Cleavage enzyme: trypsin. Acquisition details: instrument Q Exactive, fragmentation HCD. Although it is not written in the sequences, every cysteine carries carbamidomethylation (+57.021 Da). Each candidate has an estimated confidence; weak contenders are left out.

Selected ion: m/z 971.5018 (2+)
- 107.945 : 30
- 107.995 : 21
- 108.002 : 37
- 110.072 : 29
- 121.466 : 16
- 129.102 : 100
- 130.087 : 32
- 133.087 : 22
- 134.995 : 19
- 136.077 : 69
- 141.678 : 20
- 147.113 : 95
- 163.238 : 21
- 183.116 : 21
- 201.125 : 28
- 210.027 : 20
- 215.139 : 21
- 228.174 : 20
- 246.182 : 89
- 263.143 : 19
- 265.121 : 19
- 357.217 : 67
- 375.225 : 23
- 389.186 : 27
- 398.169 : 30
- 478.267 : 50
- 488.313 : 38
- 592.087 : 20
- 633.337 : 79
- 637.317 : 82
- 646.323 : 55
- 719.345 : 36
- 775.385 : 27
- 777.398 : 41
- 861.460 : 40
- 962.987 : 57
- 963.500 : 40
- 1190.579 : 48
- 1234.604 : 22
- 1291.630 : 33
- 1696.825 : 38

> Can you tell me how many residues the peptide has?
The peptide has 16 residues.

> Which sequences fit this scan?
RLTFDEVNSQTYLEVK
Assignment confidence: 0.99

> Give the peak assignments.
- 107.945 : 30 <none>
- 107.995 : 21 <none>
- 108.002 : 37 <none>
- 110.072 : 29 <none>
- 121.466 : 16 <none>
- 129.102 : 100 <y1-H2O>
- 130.087 : 32 <y1-NH3>
- 133.087 : 22 <none>
- 134.995 : 19 <none>
- 136.077 : 69 <immonium Y>
- 141.678 : 20 <none>
- 147.113 : 95 <y1>
- 163.238 : 21 <none>
- 183.116 : 21 <none>
- 201.125 : 28 <none>
- 210.027 : 20 <none>
- 215.139 : 21 <int LT>
- 228.174 : 20 <none>
- 246.182 : 89 <y2>
- 263.143 : 19 <none>
- 265.121 : 19 <int TY>
- 357.217 : 67 <y3-H2O>
- 375.225 : 23 <y3>
- 389.186 : 27 <none>
- 398.169 : 30 <none>
- 478.267 : 50 <none>
- 488.313 : 38 <y4>
- 592.087 : 20 <none>
- 633.337 : 79 <b5>
- 637.317 : 82 <b11-H2O++>
- 646.323 : 55 <b11++>
- 719.345 : 36 <b12-NH3++>
- 775.385 : 27 <b13-H2O++>
- 777.398 : 41 <none>
- 861.460 : 40 <b7>
- 962.987 : 57 <parent-NH3++>
- 963.500 : 40 <none>
- 1190.579 : 48 <b10>
- 1234.604 : 22 <none>
- 1291.630 : 33 <b11>
- 1696.825 : 38 <b14>

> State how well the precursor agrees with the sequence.
theoretical_mz=971.4995; error=+2.4 ppm.

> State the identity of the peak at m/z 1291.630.
The ion observed at m/z 1291.630 is b11. It represents the first 11 residues (RLTFDEVNSQT), charge 1+.